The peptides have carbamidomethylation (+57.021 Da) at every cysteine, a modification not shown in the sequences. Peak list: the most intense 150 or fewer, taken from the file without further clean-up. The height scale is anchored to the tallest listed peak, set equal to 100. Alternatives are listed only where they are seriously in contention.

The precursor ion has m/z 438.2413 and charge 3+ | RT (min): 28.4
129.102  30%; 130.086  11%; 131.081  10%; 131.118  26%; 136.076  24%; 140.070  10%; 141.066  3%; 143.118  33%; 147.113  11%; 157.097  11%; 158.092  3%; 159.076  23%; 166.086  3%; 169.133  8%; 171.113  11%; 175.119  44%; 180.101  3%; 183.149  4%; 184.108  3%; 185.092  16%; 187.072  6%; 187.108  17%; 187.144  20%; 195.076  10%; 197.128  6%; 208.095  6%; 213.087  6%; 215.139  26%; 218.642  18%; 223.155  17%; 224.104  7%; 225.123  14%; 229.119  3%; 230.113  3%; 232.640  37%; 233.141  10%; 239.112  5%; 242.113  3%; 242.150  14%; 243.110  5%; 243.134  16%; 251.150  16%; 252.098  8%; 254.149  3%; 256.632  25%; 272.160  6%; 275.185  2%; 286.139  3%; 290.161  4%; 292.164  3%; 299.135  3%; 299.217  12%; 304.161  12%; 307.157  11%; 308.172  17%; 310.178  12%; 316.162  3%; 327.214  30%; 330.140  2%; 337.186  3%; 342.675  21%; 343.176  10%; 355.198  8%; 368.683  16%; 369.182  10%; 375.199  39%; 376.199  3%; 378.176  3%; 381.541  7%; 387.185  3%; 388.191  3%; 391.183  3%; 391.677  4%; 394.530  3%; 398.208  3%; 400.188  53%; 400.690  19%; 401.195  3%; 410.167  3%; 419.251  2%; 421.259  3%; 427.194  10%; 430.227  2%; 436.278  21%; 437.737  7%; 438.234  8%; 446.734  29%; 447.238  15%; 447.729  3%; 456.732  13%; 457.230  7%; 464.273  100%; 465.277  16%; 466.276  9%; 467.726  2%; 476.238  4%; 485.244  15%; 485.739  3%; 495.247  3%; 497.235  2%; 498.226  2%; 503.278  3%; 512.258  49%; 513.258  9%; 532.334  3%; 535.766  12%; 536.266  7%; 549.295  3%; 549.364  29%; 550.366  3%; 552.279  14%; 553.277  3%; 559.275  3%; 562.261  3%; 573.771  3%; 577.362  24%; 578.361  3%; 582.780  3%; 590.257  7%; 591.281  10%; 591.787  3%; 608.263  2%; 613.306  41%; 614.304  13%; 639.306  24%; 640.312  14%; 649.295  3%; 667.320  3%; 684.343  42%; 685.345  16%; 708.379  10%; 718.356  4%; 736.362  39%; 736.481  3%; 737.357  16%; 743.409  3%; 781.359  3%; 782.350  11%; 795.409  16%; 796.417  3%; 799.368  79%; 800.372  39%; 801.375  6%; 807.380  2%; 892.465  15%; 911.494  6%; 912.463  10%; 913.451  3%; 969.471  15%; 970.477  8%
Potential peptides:
  RAVHLPSGGQYK (prob. 99%)
PTMs: none
Chemical formula: C58H93N19O16
Calculated monoisotopic mass: 1311.7048 Da
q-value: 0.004
Protein: Gamma-crystallin S (CRYGS, P22914)
Residues: 84-95
Observed mass: 1311.702 Da
Identified fragments:
- y1-H2O+, 129.102
- y1-NH3+, 130.086
- immonium Y, 136.076
- y1+, 147.113
- int(PSG-H2O), 224.104
- b4++, 232.640
- b4++ iso1, 233.141
- int(PSG), 242.113
- int(GGQ), 243.110
- y2-H2O+, 292.164
- int(PSGG), 299.135
- a3+, 299.217
- int(AVH), 308.172
- y2+, 310.178
- b3+, 327.214
- int(SGGQ), 330.140
- int(LPSG), 355.198
- y7++, 368.683
- y7++ iso1, 369.182
- int(AVHL), 421.259
- int(PSGGQ), 427.194
- a4+, 436.278
- b4+, 464.273
- b4+ iso1, 465.277
- b4+ iso2, 466.276
- y9-NH3++, 485.244
- a5+, 549.364
- a5+ iso1, 550.366
- y5+, 552.279
- y5+ iso1, 553.277
- b5+, 577.362
- b5+ iso1, 578.361
- int(PSGGQY), 590.257
- y6+, 639.306
- y6+ iso1, 640.312
- y7-H2O+, 718.356
- y7+, 736.362
- y9-NH3+, 969.471
- y9-NH3+ iso1, 970.477

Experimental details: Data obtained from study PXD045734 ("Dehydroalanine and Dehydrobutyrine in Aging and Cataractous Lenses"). The biological material was derived from Homo sapiens. Conditions of this sample: material: lens fiber cells; extract: urea-insoluble fraction; lens region: outer nucleus. Cleaved with trypsin. Tandem mass spectra were obtained on Q Exactive by means of HCD fragmentation.